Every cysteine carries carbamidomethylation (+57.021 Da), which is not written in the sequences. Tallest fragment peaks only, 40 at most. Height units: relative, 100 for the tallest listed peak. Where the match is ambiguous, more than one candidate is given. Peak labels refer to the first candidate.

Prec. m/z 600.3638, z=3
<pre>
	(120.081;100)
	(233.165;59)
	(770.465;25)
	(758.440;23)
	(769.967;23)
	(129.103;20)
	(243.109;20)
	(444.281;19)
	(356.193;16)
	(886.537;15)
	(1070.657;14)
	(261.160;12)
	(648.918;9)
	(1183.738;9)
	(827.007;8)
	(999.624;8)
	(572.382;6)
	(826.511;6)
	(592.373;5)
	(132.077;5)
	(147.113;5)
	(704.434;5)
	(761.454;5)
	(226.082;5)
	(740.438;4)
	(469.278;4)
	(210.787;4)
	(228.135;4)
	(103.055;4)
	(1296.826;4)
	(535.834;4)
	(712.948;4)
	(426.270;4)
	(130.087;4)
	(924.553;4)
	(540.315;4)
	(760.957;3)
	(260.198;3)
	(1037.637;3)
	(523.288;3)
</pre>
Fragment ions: 147.113 is y1 +K | 260.198 is y2 +L | 444.281 is y4 +PS | 572.382 is y5 +K | 758.440 is y7 +GE | 886.537 is y8 +K | 999.624 is y9 +L | 1070.657 is y10 +A | 535.834 is y10^2+ | 1183.738 is y11 +L | 592.373 is y11^2+ | 1296.826 is y12 +L | 648.918 is y12^2+ | 712.948 is y13^2+ +Q | 769.967 is y14^2+ +N | 826.511 is y15^2+ +L | 261.160 is b2 +FL | 129.103 is y1-18 | 130.087 is y1-17 | 426.270 is y4-18 | 740.438 is y7-18 | 704.434 is y13-17^2+ | 760.957 is y14-18^2+ | 233.165 is a2 | 228.135 is internal-LN | 243.109 is internal-NQ | 356.193 is internal-LNQ | 469.278 is internal-LNQL | 120.081 is Imm-F | 761.454 is y14-18^2+ isotope | 770.465 is y14^2+ isotope | 827.007 is y15^2+ isotope
Hits:
- FLNQLLALKGEKPSLK - 99%
Formula: C84H143N21O22
Monoisotopic mass: 1798.0717 Da
Share of listed intensity explained: 94%
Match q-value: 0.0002
Protein: Peroxiredoxin (cotE, Q18BV5)
Order not fixed by the main ion series: G10-E11, P13-S14

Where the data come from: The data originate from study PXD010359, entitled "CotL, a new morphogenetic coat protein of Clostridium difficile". The biological source of the sample is Clostridioides difficile 630. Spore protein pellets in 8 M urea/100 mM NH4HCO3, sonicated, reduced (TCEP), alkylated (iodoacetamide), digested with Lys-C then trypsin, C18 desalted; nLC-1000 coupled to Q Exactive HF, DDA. Experimental condition: strain: 630; material: spores; extract: total spore proteins, urea 8 M. enzyme=trypsin. Instrument: Q Exactive HF, HCD.